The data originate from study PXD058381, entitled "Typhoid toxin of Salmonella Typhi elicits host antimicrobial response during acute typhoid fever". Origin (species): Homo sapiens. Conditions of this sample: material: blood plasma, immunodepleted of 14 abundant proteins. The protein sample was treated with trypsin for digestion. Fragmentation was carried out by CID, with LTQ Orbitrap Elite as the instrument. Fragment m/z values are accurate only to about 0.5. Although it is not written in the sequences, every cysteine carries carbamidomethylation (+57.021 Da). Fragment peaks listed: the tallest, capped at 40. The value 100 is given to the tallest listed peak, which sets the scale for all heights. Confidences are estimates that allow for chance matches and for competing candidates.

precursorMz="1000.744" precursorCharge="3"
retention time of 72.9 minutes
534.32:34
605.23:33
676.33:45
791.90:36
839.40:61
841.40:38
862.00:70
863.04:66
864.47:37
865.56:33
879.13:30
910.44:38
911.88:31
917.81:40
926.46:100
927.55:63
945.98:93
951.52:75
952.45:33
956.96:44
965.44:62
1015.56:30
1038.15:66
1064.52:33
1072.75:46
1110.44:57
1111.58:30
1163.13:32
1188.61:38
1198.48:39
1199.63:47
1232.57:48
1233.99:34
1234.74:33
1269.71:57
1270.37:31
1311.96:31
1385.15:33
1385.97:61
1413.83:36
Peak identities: {"534.32": "y5", "605.23": "y6 +A", "676.33": "y7 +A", "839.40": "y8 +Y", "926.46": "y9 +S", "1110.44": "y11 +LA", "1188.61": "y22++", "1311.96": "y24++ +CS", "910.44": "b15++", "945.98": "b16++ +A", "1038.15": "b18++ +LA", "1163.13": "b20++ +SY", "1198.48": "b21++ +A", "1233.99": "b22++ +A", "1269.71": "b23++ +A", "1385.15": "b25++ +CA", "1413.83": "b26++ +G", "927.55": "y9 isotope", "1111.58": "y11 isotope"}
Interpretation: YDVCSCSDGRECLCGALASYAAACAGR
Conf.: 0.99
Other contenders: none in contention
Modified residues: only the fixed ones
Molecular formula: C118H186N38O44S5
Protein: von Willebrand factor (VWF, P04275)
Measured neutral mass: 2999.210 Da
Residues whose order the peaks leave open: Y1-V3, C4-S5, C6-G15, L17-A18, C24-A25